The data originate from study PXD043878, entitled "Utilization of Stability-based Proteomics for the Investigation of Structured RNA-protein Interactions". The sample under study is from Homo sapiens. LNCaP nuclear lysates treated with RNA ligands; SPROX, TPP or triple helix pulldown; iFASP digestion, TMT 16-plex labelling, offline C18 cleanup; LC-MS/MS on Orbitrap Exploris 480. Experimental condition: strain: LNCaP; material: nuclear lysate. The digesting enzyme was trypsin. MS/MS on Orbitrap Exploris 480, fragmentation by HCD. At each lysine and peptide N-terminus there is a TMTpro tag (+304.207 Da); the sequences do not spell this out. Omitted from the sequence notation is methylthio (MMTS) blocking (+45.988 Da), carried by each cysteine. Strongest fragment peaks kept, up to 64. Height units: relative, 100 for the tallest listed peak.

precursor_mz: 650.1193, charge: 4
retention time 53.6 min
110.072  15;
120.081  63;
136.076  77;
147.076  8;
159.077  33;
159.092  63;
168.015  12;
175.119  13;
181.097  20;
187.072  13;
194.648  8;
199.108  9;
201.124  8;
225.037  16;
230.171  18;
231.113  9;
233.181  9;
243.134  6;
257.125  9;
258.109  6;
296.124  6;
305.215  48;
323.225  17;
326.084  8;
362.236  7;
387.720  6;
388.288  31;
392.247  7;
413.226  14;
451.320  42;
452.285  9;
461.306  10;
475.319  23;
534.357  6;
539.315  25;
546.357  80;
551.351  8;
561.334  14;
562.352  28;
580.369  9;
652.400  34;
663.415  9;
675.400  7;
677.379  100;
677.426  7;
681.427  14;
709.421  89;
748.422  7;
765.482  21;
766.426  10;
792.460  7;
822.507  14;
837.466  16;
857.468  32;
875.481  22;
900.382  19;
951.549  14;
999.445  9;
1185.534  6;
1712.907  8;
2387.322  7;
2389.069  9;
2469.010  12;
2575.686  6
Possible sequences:
1. GIAYIEFKTEADAEK (almost certain)
Modified residues: only the fixed ones; Molecular formula: C100[13C]21H192N20[15N]6O35; Calculated mass: 2596.4570 Da; Precursor mass error: -3.4 ppm; Share of listed intensity explained: 42%; Backbone bonds with an ion: 10 of 14; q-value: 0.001
Fragment annotation: 451.320 y1 | 580.369 y2 | 766.426 y4 | 837.466 y5 | 362.236 b1 | 475.319 b2 | 546.357 b3 | 709.421 b4 | 822.507 b5 | 951.549 b6 | 562.352 y2-H2O | 748.422 y4-H2O | 681.427 a4 | 258.109 internal ADA | 120.081 imm. F | 136.076 imm. Y | 305.215 intact tag